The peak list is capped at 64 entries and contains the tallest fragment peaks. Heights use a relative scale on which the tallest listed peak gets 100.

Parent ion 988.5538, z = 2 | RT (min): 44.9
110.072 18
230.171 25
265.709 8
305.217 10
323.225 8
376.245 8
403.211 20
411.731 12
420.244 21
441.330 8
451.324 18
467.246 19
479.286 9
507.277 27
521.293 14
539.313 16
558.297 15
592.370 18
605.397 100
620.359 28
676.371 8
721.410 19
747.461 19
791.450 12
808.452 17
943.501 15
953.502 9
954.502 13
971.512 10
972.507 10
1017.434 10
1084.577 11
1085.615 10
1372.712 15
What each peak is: y3 = 605.40 | b3 = 620.36 | b2 = 507.28 | b1 = 420.24 | b4 = 721.41 | a3 = 592.37 | y1 = 451.32 | b5 = 808.45 | y5 = 791.45 | b7 = 1084.58 | whole tag = 305.22 | b6 13C = 972.51 | b6 = 971.51 | a2 = 479.29 | b6-18 = 953.50
Match: [+304.2071]-DSITSYLTGEPGK[+304.2071] (prob. 0.99)
Elemental formula: C75[13C]14H144N16[15N]4O29 | Calculated mass: 1975.0759 Da | Error: +8.7 ppm | Matched intensity: 55% | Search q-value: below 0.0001 | Protein: Ankyrin-3 (Ank3, G5E8K5) | Residues: 1819-1831 | Organism: Mus musculus

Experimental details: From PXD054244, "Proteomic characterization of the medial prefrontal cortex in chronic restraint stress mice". Sample organism: Mus musculus. Experimental condition: material: medial prefrontal cortex. Proteolysis was carried out with trypsin. Instrument: Orbitrap Fusion Lumos.